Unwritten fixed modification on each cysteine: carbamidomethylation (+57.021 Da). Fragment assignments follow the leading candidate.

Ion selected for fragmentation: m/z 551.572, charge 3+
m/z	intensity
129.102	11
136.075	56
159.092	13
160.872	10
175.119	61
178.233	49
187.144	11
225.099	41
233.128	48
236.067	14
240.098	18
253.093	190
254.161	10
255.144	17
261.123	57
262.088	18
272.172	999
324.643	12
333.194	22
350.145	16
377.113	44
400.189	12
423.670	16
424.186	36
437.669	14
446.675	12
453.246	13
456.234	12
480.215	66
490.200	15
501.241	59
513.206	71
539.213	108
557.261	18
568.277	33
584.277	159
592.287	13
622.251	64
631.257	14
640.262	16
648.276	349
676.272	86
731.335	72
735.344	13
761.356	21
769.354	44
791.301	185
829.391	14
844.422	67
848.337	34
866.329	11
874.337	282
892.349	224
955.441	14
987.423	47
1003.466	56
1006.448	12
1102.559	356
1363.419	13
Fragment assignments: 175.119: y1, 272.172: y2, 501.241: y4, 648.276: y5, 324.643: y5++, 761.356: y6, 253.093: b2, 350.145: b3, 513.206: b4, 676.272: b5, 791.301: b6, 892.349: b7, 446.675: b7++, 254.161: y2-H2O, 255.144: y2-NH3, 584.277: y5-CH4SO, 631.257: y5-NH3, 480.215: y8-H2O++, 874.337: b7-H2O, 437.669: b7-H2O++, 987.423: b8-H2O, 225.099: a2, 233.128: internal-PY-CO, 261.123: internal-PY, 262.088: internal-M[+15.9949]N, 377.113: internal-M[+15.9949]ND, 424.186: internal-PYY, 490.200: internal-IM[+15.9949]ND, 539.213: internal-PYYD, 640.262: internal-PYYDT, 136.075: imm(Y)
Ranked matches:
  DHPYYDTIM[+15.9949]NDPR, firm, 99%
Theoretical neutral mass: 1651.6937 Da
Backbone bonds with an ion: 10 of 12
Protein match: Phosphoglycerate mutase (LOC113503204, A0A7E5WJC3)
Taxon: Trichoplusia ni
Measured neutral mass: 1651.694 Da
Stretches of unproven order: D1-H2, N10-D11

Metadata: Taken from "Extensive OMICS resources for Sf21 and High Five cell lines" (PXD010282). Species listed for the study: Spodoptera frugiperda and Trichoplusia ni. Digestion of the proteins employed trypsin. Charge deconvolution was applied to those fragments whose charge was readable.